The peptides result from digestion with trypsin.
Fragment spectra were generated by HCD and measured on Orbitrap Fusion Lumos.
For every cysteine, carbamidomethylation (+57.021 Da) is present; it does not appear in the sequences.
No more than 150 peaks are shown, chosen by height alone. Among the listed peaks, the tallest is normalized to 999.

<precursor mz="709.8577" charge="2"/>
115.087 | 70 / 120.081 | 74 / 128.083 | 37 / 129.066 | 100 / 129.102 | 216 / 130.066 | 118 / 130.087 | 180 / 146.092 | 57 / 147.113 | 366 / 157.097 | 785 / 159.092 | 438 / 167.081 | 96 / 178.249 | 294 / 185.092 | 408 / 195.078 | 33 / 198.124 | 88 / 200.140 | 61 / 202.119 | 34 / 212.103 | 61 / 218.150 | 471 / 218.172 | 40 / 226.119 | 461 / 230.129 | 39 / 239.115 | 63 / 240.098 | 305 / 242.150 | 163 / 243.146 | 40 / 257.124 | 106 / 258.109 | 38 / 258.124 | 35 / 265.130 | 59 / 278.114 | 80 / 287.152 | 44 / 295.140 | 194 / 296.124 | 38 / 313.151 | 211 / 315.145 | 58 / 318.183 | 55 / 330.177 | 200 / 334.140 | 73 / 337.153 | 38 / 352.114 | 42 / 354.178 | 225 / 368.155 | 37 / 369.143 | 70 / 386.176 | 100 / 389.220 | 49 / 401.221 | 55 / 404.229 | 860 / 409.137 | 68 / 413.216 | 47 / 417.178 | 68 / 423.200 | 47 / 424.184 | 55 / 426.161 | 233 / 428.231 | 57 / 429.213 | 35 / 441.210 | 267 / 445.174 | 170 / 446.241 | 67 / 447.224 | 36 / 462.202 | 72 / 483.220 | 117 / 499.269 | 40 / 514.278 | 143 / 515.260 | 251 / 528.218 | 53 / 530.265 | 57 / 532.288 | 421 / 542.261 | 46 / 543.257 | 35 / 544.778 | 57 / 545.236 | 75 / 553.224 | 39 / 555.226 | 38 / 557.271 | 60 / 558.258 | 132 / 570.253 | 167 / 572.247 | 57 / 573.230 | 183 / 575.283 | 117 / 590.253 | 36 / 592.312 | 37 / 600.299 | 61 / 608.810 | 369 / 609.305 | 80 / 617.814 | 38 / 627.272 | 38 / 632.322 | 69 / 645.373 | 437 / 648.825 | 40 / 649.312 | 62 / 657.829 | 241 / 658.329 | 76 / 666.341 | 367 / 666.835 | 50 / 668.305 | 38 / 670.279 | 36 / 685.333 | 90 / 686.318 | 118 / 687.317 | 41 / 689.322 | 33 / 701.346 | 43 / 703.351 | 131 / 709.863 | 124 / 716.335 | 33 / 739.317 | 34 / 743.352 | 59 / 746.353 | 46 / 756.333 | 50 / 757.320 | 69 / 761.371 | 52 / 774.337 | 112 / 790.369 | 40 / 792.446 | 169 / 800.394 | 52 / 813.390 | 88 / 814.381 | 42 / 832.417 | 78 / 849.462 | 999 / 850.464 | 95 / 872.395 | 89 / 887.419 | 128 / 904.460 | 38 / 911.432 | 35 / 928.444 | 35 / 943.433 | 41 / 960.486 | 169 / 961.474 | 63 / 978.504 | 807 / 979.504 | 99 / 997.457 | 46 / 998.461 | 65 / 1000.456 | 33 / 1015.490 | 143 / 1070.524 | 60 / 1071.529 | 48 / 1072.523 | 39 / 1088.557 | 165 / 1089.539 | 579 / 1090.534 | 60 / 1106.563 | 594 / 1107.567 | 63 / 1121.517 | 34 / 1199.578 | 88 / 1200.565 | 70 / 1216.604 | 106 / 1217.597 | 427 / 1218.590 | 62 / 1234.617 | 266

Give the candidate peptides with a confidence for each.
SPQQEGFLQWAK 0.99

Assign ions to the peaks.
imm F	120.08
y1-18	129.10
y1-17	130.09
y1	147.11
a2	157.10
imm W	159.09
b2-18	167.08
b2	185.09
int. PQ-28	198.12
y2-18	200.14
y2	218.15
int. PQ	226.12
int. WA-28	230.13
int. QE-18	240.10
int. LQ	242.15
int. QQ	257.12
int. QE	258.11
int. WA	258.12
int. QW-28	287.15
b3-18	295.14
b3-17	296.12
b3	313.15
int. QW	315.15
int. GFL	318.18
int. EGF	334.14
int. PQQ	354.18
int. FLQ	389.22
y3	404.23
a4	413.22
b4-18	423.20
b4-17	424.18
int. LQW	428.23
b4	441.21
int. GFLQ	446.24
int. EGFL	447.22
int. QEGF	462.20
int. PQQE	483.22
int. LQWA	499.27
y4-18	514.28
y4-17	515.26
y4	532.29
a5	542.26
y9-18^2	544.78
b5-17	553.22
b5	570.25
y10-18^2	608.81
y10^2	617.81
b6	627.27
y5	645.37
y11-17^2	657.83
y11-17^2 M+1	658.33
y11^2	666.34
precursor-17^2	701.35
b7-18	756.33
b7-17	757.32
b7	774.34
y6	792.45
y7	849.46
y7 M+1	850.46
b8	887.42
y8-18	960.49
y8-17	961.47
y8	978.50
y8 M+1	979.50
b9-17	998.46
b9	1015.49
y9-18	1088.56
y9-17	1089.54
y9-17 M+1	1090.53
y9	1106.56
y9 M+1	1107.57
y10-18	1216.60
y10-17	1217.60
y10-17 M+1	1218.59
y10	1234.62

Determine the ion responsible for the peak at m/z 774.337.
The annotation at m/z 774.337 is b7, which stands for the first 7 residues (SPQQEGF), charge 1+.

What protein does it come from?
Nitroreductase (Moth_1834, Q2RHF5), residues 77 to 88; the same sequence is also encoded elsewhere (other genes: 1).